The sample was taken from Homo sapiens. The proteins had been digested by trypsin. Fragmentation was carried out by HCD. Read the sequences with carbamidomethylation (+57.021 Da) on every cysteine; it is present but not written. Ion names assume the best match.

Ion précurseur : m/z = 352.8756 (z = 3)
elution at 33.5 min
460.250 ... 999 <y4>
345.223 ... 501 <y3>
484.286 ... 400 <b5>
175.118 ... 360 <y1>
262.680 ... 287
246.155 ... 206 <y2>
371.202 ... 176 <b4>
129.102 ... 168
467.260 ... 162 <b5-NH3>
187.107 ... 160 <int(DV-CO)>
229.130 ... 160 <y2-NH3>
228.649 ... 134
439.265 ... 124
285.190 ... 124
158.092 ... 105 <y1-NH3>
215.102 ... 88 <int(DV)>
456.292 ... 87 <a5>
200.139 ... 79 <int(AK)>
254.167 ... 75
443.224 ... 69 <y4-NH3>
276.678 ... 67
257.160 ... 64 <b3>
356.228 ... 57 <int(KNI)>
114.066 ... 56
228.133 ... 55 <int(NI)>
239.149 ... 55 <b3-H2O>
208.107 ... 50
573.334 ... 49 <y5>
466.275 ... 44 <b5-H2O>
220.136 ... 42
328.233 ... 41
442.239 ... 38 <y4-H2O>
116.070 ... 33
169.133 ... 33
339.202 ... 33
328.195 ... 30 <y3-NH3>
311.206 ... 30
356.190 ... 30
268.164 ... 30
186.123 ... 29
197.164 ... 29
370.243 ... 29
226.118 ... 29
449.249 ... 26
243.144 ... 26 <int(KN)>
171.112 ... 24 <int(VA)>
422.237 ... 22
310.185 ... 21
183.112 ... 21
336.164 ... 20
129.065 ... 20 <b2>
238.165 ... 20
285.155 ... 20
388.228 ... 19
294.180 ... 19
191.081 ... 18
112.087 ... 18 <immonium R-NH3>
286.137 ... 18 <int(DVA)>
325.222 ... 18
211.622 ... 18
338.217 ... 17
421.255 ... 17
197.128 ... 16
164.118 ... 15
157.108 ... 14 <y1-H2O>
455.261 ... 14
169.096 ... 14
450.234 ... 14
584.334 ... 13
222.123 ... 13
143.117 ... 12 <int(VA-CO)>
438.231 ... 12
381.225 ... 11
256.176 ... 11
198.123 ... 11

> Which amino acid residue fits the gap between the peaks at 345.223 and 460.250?
With a residue mass of 115.027, aspartate (D) matches the gap of 115.027.

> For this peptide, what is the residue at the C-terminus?
R = arginine.

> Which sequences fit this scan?
GAKNILDVAR
Match confidence: very high
Alternatives: none

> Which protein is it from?
Porphobilinogen deaminase (HMBS, P08397), residues 346 to 355.